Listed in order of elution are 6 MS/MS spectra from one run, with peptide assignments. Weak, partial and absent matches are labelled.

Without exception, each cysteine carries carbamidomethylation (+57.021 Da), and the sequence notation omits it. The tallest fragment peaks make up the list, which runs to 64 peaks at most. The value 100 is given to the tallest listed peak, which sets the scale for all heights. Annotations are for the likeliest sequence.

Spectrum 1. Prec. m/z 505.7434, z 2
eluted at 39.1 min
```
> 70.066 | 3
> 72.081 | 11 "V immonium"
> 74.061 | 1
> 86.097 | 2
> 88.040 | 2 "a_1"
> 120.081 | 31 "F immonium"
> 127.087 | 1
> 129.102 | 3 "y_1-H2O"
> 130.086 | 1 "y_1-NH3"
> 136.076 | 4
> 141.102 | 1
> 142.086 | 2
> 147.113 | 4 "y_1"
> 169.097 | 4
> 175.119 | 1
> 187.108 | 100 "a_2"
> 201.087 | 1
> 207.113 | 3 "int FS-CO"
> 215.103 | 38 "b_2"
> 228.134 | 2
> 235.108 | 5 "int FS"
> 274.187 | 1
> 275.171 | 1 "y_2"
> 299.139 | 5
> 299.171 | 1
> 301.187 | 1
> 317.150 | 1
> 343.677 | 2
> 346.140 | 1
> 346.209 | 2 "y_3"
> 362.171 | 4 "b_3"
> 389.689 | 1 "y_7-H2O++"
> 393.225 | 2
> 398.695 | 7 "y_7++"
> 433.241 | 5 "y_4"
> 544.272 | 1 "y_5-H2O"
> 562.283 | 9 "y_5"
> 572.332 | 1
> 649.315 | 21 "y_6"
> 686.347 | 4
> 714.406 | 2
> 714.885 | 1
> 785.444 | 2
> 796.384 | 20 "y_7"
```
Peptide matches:
  DVFSESAQK [almost certain]
Mods: none | Theoretical neutral mass: 1009.4716 Da | Precursor mass error: +0.6 ppm | Precursor neutral mass: 1009.472 Da | Residues the ladder does not order: D1-V2

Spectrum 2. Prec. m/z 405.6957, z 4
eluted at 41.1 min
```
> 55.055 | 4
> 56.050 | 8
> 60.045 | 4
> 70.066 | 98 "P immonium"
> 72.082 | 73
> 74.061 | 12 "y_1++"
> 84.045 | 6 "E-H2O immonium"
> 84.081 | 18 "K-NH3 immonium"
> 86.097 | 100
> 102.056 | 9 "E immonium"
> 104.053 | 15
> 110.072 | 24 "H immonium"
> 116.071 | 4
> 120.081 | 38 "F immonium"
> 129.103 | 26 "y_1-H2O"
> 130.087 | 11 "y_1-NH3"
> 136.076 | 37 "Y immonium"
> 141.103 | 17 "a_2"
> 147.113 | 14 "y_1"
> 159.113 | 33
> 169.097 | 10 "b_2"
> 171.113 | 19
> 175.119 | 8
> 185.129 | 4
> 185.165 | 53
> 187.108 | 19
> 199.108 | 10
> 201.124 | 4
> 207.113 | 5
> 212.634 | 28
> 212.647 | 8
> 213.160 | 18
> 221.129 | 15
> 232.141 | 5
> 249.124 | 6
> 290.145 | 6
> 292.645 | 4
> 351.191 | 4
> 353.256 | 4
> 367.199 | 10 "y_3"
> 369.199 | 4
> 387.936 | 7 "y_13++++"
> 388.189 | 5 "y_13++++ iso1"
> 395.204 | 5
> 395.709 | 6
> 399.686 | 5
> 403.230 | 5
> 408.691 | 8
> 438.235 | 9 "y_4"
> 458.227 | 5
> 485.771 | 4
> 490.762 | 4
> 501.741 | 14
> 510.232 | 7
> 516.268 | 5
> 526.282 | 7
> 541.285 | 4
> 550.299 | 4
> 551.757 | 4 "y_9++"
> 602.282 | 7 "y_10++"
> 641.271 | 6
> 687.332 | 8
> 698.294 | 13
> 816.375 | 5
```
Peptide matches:
  APTFTHEFNHAGYK [highly likely]
Mods: none | Theoretical neutral mass: 1618.7528 Da | Precursor mass error: +0.5 ppm | Precursor neutral mass: 1618.754 Da | Residues the ladder does not order: T3-F4, H6-H10, G12-Y13
Probably mixed in: VLSVEGNFHGR [z=3] - y_1 175.119, b_2 213.160, y_2 232.141, y_3 369.199, y_4 516.268, y_6 687.332, y_7 816.375

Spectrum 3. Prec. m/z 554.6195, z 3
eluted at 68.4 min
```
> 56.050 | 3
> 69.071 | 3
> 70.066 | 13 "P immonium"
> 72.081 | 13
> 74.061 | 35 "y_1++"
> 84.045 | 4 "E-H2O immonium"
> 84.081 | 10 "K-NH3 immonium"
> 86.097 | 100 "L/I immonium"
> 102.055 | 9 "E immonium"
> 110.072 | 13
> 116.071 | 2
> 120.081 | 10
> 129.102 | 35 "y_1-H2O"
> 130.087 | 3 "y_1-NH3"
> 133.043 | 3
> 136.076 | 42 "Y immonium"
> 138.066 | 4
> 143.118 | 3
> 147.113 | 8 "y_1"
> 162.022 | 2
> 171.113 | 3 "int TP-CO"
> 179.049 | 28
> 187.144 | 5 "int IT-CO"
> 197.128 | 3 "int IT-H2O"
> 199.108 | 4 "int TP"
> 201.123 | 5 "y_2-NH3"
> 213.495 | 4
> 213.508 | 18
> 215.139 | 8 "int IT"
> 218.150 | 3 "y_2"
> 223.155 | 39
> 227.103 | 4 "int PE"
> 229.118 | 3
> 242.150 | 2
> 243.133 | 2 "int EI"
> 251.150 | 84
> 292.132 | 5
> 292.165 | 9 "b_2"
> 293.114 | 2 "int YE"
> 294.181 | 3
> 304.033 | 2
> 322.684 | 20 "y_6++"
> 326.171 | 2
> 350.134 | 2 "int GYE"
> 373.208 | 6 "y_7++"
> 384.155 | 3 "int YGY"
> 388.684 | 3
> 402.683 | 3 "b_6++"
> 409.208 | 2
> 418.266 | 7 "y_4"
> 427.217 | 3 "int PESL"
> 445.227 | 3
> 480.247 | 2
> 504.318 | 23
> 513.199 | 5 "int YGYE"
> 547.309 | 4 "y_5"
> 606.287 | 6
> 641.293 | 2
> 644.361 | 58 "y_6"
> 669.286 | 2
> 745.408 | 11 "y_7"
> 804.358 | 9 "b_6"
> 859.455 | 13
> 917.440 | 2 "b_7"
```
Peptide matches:
  YKYGYEITPESLAK [almost certain]
Mods: none | Theoretical neutral mass: 1660.8348 Da | Precursor mass error: +1.1 ppm | Precursor neutral mass: 1660.837 Da | Residues the ladder does not order: Y1-K2, Y3-E6, S11-L12

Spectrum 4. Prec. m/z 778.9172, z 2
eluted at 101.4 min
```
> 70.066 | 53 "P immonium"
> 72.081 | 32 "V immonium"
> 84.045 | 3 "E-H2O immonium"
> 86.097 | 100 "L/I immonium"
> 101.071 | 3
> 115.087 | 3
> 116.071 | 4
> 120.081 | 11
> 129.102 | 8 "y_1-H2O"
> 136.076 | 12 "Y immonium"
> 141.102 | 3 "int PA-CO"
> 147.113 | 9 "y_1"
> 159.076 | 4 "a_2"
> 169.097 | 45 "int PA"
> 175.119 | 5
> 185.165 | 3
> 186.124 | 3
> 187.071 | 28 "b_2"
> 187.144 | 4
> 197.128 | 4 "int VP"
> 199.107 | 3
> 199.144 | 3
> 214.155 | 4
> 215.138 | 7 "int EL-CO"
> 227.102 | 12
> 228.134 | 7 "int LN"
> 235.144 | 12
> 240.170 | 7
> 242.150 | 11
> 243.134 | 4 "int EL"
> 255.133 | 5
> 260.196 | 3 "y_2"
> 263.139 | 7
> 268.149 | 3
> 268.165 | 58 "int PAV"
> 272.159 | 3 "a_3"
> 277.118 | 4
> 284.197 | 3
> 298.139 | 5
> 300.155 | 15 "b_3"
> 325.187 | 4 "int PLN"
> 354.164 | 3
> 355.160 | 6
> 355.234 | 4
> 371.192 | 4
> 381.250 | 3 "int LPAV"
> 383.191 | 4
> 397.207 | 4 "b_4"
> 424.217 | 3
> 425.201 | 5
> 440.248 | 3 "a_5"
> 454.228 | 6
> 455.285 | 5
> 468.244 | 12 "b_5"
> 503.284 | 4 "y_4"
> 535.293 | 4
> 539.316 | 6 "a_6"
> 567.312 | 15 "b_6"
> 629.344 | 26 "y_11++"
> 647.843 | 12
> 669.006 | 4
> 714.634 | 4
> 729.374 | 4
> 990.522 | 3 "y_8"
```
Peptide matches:
  DALPAVPLNYNELK [almost certain]
Mods: none | Theoretical neutral mass: 1555.8246 Da | Precursor mass error: -3.1 ppm | Precursor neutral mass: 1555.820 Da | Residues the ladder does not order: D1-A2, P7-Y10, N11-E12

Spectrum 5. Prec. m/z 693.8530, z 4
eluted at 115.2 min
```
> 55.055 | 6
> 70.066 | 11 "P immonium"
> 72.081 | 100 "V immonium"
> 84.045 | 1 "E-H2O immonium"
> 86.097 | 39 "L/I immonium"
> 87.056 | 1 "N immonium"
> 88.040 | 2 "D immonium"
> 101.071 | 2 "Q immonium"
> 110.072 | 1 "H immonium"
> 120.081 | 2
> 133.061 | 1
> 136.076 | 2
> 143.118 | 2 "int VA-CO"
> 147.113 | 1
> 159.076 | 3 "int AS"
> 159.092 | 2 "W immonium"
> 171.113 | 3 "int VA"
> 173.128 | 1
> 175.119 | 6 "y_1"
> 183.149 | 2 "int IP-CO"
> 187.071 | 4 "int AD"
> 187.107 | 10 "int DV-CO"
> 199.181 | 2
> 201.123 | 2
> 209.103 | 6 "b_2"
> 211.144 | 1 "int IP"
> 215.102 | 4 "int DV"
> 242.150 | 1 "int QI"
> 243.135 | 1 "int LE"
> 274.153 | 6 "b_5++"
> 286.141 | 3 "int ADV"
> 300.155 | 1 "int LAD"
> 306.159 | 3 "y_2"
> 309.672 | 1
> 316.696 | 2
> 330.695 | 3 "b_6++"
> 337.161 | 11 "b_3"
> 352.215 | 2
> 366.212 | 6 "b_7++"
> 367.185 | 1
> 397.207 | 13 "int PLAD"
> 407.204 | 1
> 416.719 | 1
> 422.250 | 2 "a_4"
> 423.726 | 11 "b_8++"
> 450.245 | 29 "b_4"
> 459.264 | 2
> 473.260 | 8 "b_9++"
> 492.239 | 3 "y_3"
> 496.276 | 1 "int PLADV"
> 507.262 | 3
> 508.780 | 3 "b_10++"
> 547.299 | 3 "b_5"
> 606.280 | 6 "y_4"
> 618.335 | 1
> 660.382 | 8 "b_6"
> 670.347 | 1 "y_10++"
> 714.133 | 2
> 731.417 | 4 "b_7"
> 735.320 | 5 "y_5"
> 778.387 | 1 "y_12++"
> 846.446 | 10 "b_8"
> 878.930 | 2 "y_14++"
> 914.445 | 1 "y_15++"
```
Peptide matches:
  AHQIPLADVASNSEHLQLLENWMR [almost certain]
Mods: none | Theoretical neutral mass: 2771.3813 Da | Precursor mass error: +0.6 ppm | Precursor neutral mass: 2771.383 Da | Residues the ladder does not order: A1-H2, S11-N12, S13-E14, H15-L19

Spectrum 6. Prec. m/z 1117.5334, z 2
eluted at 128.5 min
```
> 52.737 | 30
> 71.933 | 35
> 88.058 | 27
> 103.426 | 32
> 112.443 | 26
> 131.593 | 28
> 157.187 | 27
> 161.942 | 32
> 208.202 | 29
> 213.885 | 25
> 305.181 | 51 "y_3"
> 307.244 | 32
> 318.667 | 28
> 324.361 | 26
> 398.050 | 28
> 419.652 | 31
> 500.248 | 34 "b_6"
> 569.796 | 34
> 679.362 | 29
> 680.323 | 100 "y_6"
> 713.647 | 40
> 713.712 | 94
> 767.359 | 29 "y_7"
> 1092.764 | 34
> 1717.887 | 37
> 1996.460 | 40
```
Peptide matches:
  ASNGGIFSSLDFSALSPDYASK [about even]
Precursor neutral mass: 2233.052 Da

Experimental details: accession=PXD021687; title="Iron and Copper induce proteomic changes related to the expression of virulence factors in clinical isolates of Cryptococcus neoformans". The biological source of the sample is Cryptococcus neoformans VNI. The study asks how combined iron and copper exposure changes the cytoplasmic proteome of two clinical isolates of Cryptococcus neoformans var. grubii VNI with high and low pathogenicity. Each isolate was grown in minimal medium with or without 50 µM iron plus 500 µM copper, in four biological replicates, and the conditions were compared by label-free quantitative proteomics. Cells were broken by bead beating in lysis buffer and the cytoplasmic extract was cleaned on a concentrator gel. Proteins were reduced, alkylated and digested in-gel with trypsin. Label-free nanoLC-MS/MS was run on an EASY-nLC1000 with a Q Exactive HF. Recorded for this sample: strain: clinical isolate 2807 (VNI); material: cytoplasmic protein extract of yeast cells; medium: minimal medium. Cleavage enzyme: trypsin. Instrument | Q Exactive HF.